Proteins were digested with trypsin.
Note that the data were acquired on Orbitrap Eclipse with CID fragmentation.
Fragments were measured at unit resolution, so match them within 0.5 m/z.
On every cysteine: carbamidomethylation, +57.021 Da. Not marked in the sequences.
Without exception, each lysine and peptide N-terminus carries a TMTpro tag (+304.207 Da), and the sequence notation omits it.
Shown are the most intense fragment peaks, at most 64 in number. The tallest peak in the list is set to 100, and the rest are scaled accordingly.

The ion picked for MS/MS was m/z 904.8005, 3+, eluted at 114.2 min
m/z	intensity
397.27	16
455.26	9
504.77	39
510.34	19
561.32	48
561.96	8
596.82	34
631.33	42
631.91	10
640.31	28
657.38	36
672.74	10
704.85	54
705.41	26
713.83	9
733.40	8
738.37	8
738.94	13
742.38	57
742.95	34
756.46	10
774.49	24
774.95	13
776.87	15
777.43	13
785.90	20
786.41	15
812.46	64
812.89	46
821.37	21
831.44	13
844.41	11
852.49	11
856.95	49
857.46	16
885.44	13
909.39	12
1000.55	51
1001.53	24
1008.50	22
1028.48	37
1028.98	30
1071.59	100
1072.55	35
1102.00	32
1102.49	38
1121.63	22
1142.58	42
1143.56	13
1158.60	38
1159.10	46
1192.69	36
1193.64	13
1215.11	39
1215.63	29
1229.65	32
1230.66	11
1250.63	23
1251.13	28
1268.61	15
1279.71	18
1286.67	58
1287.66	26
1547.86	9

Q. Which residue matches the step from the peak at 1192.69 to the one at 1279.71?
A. The spacing of 87.02 matches serine (S), whose residue mass is 87.03.

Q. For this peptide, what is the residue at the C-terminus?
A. Glycine, G.

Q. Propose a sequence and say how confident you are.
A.
1) EFAAGEVLASFGSAADEVFLLAHG	99%

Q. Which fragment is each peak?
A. 397.27 -> y4; 455.26 -> b6^2; 510.34 -> y5; 657.38 -> y6; 705.41 -> b4-H2O; 733.40 -> b12-H2O^2; 738.37 -> y7-H2O; 742.38 -> b12^2; 756.46 -> y7; 785.90 -> b13^2; 812.46 -> b14-H2O^2; 821.37 -> b14^2; 856.95 -> b15^2; 885.44 -> y8; 909.39 -> b6; 1000.55 -> y9; 1001.53 -> y9 M+1; 1008.50 -> b7; 1028.48 -> b18^2; 1071.59 -> y10; 1072.55 -> y10 M+1; 1102.49 -> b19^2; 1121.63 -> b8; 1142.58 -> y11; 1143.56 -> y11 M+1; 1158.60 -> b20^2; 1192.69 -> b9; 1193.64 -> b9 M+1; 1215.11 -> b21^2; 1229.65 -> y12; 1230.66 -> y12 M+1; 1251.13 -> b22^2; 1268.61 -> y13-H2O; 1279.71 -> b10; 1286.67 -> y13; 1287.66 -> y13 M+1

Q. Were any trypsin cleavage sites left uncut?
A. Zero.

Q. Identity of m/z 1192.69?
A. The peak at m/z 1192.69 is b9: the first 9 residues (EFAAGEVLA), charge 1+.

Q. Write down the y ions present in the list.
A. y4, y5, y6, y7, y8, y9, y10, y11, y12 and y13.